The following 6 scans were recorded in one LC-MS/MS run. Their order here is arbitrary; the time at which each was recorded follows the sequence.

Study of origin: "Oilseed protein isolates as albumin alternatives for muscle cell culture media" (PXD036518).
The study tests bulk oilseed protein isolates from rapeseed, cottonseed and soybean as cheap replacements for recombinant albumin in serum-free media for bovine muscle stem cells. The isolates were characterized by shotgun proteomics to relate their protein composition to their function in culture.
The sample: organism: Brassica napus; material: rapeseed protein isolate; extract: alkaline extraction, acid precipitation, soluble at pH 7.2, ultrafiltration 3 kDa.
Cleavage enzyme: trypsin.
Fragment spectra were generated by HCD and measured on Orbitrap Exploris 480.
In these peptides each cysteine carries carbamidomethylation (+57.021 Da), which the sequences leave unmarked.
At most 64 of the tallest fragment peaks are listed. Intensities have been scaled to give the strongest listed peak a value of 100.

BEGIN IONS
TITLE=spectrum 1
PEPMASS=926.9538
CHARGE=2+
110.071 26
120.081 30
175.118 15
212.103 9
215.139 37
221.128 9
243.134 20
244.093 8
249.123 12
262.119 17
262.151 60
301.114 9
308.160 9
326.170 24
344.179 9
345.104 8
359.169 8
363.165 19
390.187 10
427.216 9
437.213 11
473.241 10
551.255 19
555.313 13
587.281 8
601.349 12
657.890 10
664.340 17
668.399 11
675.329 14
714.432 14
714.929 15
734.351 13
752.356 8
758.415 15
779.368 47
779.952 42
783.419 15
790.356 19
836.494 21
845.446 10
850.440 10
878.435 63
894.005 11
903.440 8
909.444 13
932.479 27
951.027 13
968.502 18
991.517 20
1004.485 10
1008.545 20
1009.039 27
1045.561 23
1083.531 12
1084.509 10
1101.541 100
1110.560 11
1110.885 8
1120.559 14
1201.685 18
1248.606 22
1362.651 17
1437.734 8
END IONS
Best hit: EITFNFPTIDKLDGQD, probability 99%
Fragment matches:
immonium F 120.081
a2 215.139
b2 243.134
y2-H2O 244.093
y3-H2O 301.114
b3-H2O 326.170
b3 344.179
int NFP 359.169
int TFN 363.165
int PTID 427.216
b4-H2O 473.241
int PTIDK 555.313
b5-H2O 587.281
int PTIDKL 668.399
y6 675.329
b6-H2O 734.351
b6 752.356
y7 790.356
y8 903.440
y9 1004.485
y10-H2O 1083.531
y10-NH3 1084.509
y10 1101.541
y11 1248.606
y12 1362.651
Elution time: 64.3 minutes

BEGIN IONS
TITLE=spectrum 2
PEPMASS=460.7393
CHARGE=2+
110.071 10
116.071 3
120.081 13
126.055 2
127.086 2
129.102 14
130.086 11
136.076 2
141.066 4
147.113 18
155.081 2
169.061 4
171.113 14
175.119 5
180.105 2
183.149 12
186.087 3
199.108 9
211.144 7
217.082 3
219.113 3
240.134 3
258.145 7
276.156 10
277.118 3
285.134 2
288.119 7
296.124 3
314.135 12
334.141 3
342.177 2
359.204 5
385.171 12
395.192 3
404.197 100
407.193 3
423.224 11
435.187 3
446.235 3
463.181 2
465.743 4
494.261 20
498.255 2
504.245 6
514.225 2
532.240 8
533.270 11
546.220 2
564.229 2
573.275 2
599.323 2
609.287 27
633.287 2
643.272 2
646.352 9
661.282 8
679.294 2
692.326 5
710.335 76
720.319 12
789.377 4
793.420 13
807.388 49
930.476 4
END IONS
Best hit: LPTDAFEK, probability 99%
Fragment matches:
immonium F 120.081
y1-H2O 129.102
y1-NH3 130.086
y1 147.113
int PT-CO 171.113
a2 183.149
int PT 199.108
b2 211.144
int TD 217.082
int AF 219.113
y2-H2O 258.145
y2 276.156
int FE 277.118
int TDA 288.119
int PTD-H2O 296.124
int PTD 314.135
int DAF 334.141
int PTDA 385.171
y7-H2O²⁺ 395.192
y7²⁺ 404.197
y3 423.224
int TDAF 435.187
int DAFE 463.181
y4 494.261
b5 498.255
int PTDAF 532.240
y5 609.287
int PTDAFE 661.282
y6-H2O 692.326
y6 710.335
y7-H2O 789.377
y7 807.388
Looks chimeric with: ANGPLHFISSPSR, charge 3, m/z 461.58; its peaks: y1 175.119, b2 186.087, y3 359.204, y4 446.235, y5 533.270, y6 646.352, y7 793.420, y8 930.476
Elution time: 40.1 minutes

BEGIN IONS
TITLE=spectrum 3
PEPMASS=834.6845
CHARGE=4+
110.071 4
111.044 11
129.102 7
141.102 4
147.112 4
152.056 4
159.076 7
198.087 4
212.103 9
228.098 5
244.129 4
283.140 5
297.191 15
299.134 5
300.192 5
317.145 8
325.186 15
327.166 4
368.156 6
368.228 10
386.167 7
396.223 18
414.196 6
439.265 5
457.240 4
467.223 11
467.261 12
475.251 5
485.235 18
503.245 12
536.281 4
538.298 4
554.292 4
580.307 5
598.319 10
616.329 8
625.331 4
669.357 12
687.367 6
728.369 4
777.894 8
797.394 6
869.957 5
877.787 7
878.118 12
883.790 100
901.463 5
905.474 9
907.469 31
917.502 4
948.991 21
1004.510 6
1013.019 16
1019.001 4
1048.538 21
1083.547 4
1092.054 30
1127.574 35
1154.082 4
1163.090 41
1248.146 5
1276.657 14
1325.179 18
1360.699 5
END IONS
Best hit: ASGTSVIAPGGIAASAQSAAIHNATVDRDEEKIK, probability 99%
Fragment matches:
immonium H 110.071
y1-H2O 129.102
y1 147.112
b2 159.076
b3-H2O 198.087
int PGG 212.103
int APGG 283.140
b4-H2O 299.134
int SVI 300.192
b4 317.145
int PGGI 325.186
b5-H2O 386.167
int PGGIA 396.223
int PGGIAA 467.261
a6 475.251
b6-H2O 485.235
b6 503.245
y15³⁺ 580.307
b7-H2O 598.319
b7 616.329
b8-H2O 669.357
b8 687.367
y20³⁺ 728.369
y13²⁺ 777.894
y15²⁺ 869.957
y26³⁺ 883.790
y16²⁺ 905.474
y27³⁺ 907.469
y7 917.502
y17²⁺ 948.991
y18-NH3²⁺ 1004.510
y18²⁺ 1013.019
y19²⁺ 1048.538
y20-NH3²⁺ 1083.547
y20²⁺ 1092.054
y21²⁺ 1127.574
y22-H2O²⁺ 1154.082
y22²⁺ 1163.090
y24²⁺ 1248.146
y25²⁺ 1276.657
y26²⁺ 1325.179
y27²⁺ 1360.699
Elution time: 43.6 minutes

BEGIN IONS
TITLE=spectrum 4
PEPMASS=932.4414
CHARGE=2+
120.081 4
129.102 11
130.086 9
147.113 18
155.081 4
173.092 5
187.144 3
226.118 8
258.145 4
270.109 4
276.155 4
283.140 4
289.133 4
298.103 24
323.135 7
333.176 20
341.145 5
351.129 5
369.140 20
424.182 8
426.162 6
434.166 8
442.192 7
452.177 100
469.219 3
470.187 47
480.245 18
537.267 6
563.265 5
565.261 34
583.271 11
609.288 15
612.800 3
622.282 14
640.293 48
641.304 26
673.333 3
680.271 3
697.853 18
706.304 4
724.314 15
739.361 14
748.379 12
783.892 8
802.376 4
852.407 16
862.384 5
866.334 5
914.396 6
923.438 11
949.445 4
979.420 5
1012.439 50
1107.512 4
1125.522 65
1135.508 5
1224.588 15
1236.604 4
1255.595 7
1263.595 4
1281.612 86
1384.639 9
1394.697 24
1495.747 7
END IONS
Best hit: [-17.0265]-QGEATLGVICKDEFGEK, probability 99%
Fragment matches:
immonium F 120.081
y1-H2O 129.102
y1-NH3 130.086
y1 147.113
int AT-H2O 155.081
int AT 173.092
y2-H2O 258.145
a3 270.109
y2 276.155
int CK 289.133
b3 298.103
y3 333.176
a4 341.145
b4-H2O 351.129
b4 369.140
a5 442.192
b5-H2O 452.177
b5 470.187
y4 480.245
y9²⁺ 563.265
b6-H2O 565.261
b6 583.271
y5 609.288
y10²⁺ 612.800
b7-H2O 622.282
b7 640.293
y11²⁺ 641.304
y12²⁺ 697.853
y6-H2O 706.304
y6 724.314
b8 739.361
y13²⁺ 748.379
y14²⁺ 783.892
y7 852.407
parent-H2O²⁺ 923.438
y8 1012.439
y9-H2O 1107.512
y9 1125.522
y10 1224.588
b12 1255.595
y11-H2O 1263.595
y11 1281.612
b13 1384.639
y12 1394.697
y13 1495.747
Elution time: 51.8 minutes

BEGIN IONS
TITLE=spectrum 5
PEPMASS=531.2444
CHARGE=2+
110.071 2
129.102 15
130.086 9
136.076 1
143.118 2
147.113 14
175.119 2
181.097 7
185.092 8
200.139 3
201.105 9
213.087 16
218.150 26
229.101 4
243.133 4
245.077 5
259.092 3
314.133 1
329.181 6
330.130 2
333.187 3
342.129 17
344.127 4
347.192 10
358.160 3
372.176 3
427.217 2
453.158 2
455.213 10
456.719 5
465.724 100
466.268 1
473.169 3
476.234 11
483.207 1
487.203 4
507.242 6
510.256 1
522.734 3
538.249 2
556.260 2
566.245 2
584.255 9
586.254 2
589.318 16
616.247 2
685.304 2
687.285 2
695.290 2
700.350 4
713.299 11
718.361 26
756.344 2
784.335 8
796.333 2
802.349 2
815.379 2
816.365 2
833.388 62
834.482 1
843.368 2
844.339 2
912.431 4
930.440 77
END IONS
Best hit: MPDELEEAK, probability 99%
Fragment matches:
y1-H2O 129.102
y1-NH3 130.086
y1 147.113
int PD-CO 185.092
y2-H2O 200.139
a2 201.105
int PD 213.087
y2 218.150
b2 229.101
int EL 243.133
int DE 245.077
int EE 259.092
y3-H2O 329.181
int EEA 330.130
int PDE 342.129
b3 344.127
y3 347.192
int DEL 358.160
int ELE 372.176
int PDEL 455.213
y8-H2O²⁺ 456.719
y8²⁺ 465.724
b4 473.169
y4 476.234
int DELE 487.203
parent-NH3²⁺ 522.734
int PDELE 584.255
b5 586.254
y5 589.318
y6-H2O 700.350
int PDELEE 713.299
y6 718.361
y7-H2O 815.379
y7-NH3 816.365
y7 833.388
b7 844.339
y8-H2O 912.431
y8 930.440
Elution time: 37.1 minutes

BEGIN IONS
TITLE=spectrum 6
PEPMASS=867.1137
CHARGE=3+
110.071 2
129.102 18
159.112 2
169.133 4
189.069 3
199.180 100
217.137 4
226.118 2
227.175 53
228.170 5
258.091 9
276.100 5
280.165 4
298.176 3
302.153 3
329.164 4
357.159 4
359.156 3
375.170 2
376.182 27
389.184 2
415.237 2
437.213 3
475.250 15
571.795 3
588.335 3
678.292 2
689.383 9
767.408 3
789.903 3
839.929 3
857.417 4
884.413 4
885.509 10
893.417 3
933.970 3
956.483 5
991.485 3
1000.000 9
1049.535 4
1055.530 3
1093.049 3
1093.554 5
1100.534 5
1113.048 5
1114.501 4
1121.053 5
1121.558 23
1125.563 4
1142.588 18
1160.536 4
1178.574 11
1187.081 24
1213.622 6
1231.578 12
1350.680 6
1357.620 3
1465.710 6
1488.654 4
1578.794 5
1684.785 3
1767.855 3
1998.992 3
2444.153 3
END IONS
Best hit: IIMGSVSSFVIDHAPCPVTIVKDN, probability 99%
Fragment matches:
immonium H 110.071
int MG 189.069
a2 199.180
b2 227.175
int VK 228.170
int PC 258.091
int MGS 276.100
int PVT-H2O 280.165
int PVT 298.176
int IMG 302.153
int CPV 357.159
y3-NH3 359.156
int MGSV 375.170
y3 376.182
int IMGS 389.184
b4 415.237
int IDHA 437.213
y4 475.250
y10²⁺ 571.795
y5 588.335
y6 689.383
y14²⁺ 789.903
y8 885.509
y17²⁺ 956.483
y18-NH3²⁺ 991.485
y18²⁺ 1000.000
y19²⁺ 1049.535
y20²⁺ 1093.049
y20²⁺ 13C 1093.554
y21-NH3²⁺ 1113.048
y21²⁺ 1121.558
y10-NH3 1125.563
y10 1142.588
y22-NH3²⁺ 1178.574
y22²⁺ 1187.081
y11 1213.622
y12 1350.680
y13 1465.710
y14 1578.794
y18 1998.992
Elution time: 58.9 minutes